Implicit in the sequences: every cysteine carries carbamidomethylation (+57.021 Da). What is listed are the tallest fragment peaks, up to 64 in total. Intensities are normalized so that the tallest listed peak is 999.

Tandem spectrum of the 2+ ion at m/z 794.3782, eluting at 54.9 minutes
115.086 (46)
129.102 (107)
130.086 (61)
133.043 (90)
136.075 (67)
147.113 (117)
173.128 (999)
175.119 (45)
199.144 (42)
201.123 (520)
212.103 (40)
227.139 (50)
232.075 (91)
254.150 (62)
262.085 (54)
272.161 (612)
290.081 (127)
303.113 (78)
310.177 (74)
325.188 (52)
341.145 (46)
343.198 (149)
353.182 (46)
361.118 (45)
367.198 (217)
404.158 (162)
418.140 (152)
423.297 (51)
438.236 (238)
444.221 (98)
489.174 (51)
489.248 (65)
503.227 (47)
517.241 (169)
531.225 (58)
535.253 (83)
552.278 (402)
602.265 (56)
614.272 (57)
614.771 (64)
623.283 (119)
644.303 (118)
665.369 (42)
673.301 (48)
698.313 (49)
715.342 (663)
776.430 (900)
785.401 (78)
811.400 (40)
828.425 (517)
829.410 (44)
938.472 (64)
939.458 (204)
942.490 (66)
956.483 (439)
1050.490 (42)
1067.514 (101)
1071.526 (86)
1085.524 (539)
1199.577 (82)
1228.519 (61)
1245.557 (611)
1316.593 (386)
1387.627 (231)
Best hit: SLAACEQLYNAGYK
Conf.: very strong
Modified residues: only the fixed ones
Share of listed intensity explained: 77%
Backbone bonds with an ion: 12 of 13
Organism: Pisum sativum
Observed mass: 1586.742 Da
Residues whose order the peaks leave open: S1-L2
Interpreted peaks:
147.113 y1
310.177 y2
367.198 y3
438.236 y4
552.278 y5
715.342 y6
828.425 y7
956.483 y8
1085.524 y9
1245.557 y10
623.283 y10++
1316.593 y11
1387.627 y12
201.123 b2
272.161 b3
343.198 b4
503.227 b5
129.102 y1-H2O
130.086 y1-NH3
535.253 y5-NH3
698.313 y6-NH3
811.400 y7-NH3
939.458 y8-NH3
1067.514 y9-H2O
1228.519 y10-NH3
614.771 y10-NH3++
254.150 b3-H2O
325.188 b4-H2O
173.128 a2
232.075 int AC
262.085 int CE-CO
290.081 int CE
303.113 int AAC
361.118 int ACE
418.140 int CEQ
489.174 int ACEQ
531.225 int CEQL
133.043 imm C(cam)
136.075 imm Y

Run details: Species of origin: Lathyrus oleraceus. Protease used: trypsin. The experiment used Orbitrap Eclipse as its mass spectrometer.